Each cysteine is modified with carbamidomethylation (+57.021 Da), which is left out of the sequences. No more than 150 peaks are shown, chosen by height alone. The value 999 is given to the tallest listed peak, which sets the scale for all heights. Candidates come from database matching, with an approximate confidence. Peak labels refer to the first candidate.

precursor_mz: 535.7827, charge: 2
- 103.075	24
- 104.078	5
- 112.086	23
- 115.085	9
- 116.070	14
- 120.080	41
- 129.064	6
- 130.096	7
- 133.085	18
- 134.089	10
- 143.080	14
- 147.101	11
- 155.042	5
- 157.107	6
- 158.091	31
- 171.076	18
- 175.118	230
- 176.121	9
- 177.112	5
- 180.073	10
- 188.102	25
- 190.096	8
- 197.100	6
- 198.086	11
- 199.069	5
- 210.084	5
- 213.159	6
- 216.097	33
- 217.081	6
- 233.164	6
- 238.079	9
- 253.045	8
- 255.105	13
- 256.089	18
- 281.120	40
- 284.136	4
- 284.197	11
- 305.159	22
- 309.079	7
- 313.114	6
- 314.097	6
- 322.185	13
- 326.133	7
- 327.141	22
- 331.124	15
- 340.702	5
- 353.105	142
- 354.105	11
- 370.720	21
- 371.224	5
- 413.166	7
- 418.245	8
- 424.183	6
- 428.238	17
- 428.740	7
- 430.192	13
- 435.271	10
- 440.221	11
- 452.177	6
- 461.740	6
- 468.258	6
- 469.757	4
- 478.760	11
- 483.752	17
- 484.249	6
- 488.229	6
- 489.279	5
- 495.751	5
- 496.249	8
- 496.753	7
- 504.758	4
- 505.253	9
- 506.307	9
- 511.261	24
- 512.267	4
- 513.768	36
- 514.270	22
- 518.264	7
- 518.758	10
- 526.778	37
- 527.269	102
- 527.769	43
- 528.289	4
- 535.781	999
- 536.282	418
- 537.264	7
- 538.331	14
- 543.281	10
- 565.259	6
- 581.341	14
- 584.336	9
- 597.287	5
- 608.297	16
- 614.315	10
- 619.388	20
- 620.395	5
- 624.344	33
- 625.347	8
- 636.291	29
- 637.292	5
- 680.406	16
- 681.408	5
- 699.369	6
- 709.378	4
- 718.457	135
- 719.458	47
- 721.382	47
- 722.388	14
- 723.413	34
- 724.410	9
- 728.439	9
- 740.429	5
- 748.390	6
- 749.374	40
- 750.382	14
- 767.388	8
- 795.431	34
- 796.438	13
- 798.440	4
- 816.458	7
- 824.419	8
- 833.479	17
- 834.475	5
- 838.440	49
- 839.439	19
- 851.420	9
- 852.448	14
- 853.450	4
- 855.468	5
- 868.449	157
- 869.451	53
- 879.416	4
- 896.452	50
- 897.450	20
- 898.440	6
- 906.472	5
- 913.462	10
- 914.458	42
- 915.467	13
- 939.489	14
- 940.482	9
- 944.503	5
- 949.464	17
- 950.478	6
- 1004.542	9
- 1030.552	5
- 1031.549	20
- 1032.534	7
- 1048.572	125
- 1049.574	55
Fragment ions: 175.118 y1 +R | 322.185 y2 +F | 435.271 y3 +L | 506.307 y4 +A | 619.388 y5 +L | 718.457 y6 +V | 855.468 y7 +D[Cation:Na] | 428.238 y7^2 | 478.760 y8^2 +T | 216.097 b2 +NT | 353.105 b3 +D[Cation:Na] | 452.177 b4 +V | 565.259 b5 +L | 636.291 b6 +A | 749.374 b7 +L | 896.452 b8 +F | 157.107 y1-18 | 158.091 y1-17 | 305.159 y2-17 | 418.245 y3-17 | 489.279 y4-17 | 838.440 y7-17 | 939.489 y8-17 | 469.757 y8-18^2 | 198.086 b2-18 | 199.069 b2-17 | 879.416 b8-17 | 188.102 a2 | 537.264 a5 | 608.297 a6 | 721.382 a7 | 868.449 a8 | 526.778 parent-18^2 | 527.269 parent-17^2 | 535.781 parent^2 | 213.159 int(VL) | 284.197 int(VLA) | 112.086 immonium R-17 | 120.080 immonium F | 176.121 y1 M+1 | 354.105 b3 M+1 | 428.740 y7^2 M+1 | 527.769 parent-17^2 M+1 | 536.282 parent^2 M+1 | 620.395 y5 M+1 | 637.292 b6 M+1 | 719.458 y6 M+1 | 722.388 a7 M+1 | 750.382 b7 M+1 | 839.439 y7-17 M+1 | 869.451 a8 M+1 | 897.450 b8 M+1
Peptide call: NTDVLALFR plus a sodium ion in place of a proton (+21.982 Da), site not determined - 0.90
Taxon: Phaeodactylum tricornutum
Observed mass: 1069.551 Da

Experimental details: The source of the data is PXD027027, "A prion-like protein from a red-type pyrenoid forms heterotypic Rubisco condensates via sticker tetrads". The sample was sourced from Phaeodactylum tricornutum CCAP 1055/1. Enzymatic digestion was performed using trypsin. Instrument = Q Exactive; fragmentation = HCD.